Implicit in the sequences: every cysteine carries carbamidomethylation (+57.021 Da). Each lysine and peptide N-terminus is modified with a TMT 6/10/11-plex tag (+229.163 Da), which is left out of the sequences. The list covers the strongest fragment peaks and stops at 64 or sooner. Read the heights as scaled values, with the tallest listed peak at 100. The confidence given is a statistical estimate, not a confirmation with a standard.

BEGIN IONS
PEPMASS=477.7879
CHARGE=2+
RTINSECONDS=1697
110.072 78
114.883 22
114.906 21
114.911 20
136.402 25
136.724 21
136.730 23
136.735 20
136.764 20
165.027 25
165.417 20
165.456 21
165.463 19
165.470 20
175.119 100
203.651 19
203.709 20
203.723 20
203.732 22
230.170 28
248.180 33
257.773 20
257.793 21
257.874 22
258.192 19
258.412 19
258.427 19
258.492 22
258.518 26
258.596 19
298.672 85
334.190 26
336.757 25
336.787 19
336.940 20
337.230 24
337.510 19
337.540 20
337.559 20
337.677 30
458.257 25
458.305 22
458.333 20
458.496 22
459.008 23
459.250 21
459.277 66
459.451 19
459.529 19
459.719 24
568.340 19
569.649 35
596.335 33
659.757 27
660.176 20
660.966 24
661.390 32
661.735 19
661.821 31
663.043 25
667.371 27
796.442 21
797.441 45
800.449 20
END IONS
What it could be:
1) GTAHALR | 0.80
Observed mass: 953.561 Da
Fragment assignments: 110.072: immonium H | 175.119: y1 | 230.170: whole tag | 298.672: b4++ | 334.190: b5++ | 459.277: b3 | 568.340: a4 | 596.335: b4 | 667.371: b5

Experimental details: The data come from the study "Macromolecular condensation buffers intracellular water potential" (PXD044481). Taxon: Mus musculus. Sample details: material: primary lung fibroblasts; tmt channels: control, hypoosmotic, hyperosmotic, low temperature, high temperature (duplicates) mixed in one run. The digestion used trypsin. Spectra were recorded on Q Exactive using HCD fragmentation.